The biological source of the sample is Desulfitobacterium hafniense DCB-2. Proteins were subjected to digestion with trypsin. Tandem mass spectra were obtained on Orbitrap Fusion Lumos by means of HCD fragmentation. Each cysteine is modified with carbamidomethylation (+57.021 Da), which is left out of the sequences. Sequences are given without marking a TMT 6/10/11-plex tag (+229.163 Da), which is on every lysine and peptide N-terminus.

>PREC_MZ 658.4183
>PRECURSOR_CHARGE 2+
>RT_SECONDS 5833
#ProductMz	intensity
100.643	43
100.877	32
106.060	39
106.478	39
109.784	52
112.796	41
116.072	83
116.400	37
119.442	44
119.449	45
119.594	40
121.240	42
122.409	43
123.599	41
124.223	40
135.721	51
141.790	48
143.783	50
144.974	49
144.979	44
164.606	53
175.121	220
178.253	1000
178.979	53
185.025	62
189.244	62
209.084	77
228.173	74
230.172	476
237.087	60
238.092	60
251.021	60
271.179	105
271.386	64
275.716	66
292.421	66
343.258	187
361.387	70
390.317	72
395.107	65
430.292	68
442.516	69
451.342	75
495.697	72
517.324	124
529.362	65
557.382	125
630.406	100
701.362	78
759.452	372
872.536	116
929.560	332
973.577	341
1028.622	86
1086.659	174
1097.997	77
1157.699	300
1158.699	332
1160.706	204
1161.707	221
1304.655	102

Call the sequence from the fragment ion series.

Given a precursor m/z of 658.4183 and a charge of 2+, the neutral mass equals 1314.822 Da.

Beginning at water plus a proton (19.018), read the y ions from the C-terminus:
y1 175.121: +156.103 = R
y ion 557.382: +382.261 = a gap, left open
y ion 973.577: +416.195 = a gap, left open
Last y ion to MH+: 342.25 = L/I with the terminal +229.16

b series (read from the N-terminus; start 1.007, a proton):
b1 343.258: +342.251 = L/I with the terminal +229.16
b2 430.292: +87.034 = S
b3 517.324: +87.032 = S
b4 630.406: +113.082 = L/I
b5 759.452: +129.046 = E
b6 872.536: +113.084 = L/I
b7 929.560: +57.024 = G
b8 1028.622: +99.062 = V
From: last b ion; to: whole peptide (MH+ - H2O); difference: 269.20 = a gap that could be L/I + R

Given the precursor mass, the b ion at 1028.622 and the y ion at 175.121 break bonds that are 113.09 apart: L/I

The spectrum is assigned to ISSIEIGVIR, calculated mass 1314.807 Da. The steps do not tell L from I, so the letters chosen there are not shown by the ladders.

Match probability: 99%
Peak labels:
| m/z | ion |
|---|---|
| 175.121 | y1 |
| 230.172 | whole tag |
| 271.179 | y2-NH3 |
| 343.258 | b1 |
| 430.292 | b2 |
| 517.324 | b3 |
| 557.382 | y5 |
| 630.406 | b4 |
| 759.452 | b5 |
| 872.536 | b6 |
| 929.560 | b7 |
| 973.577 | y9 |
| 1028.622 | b8 |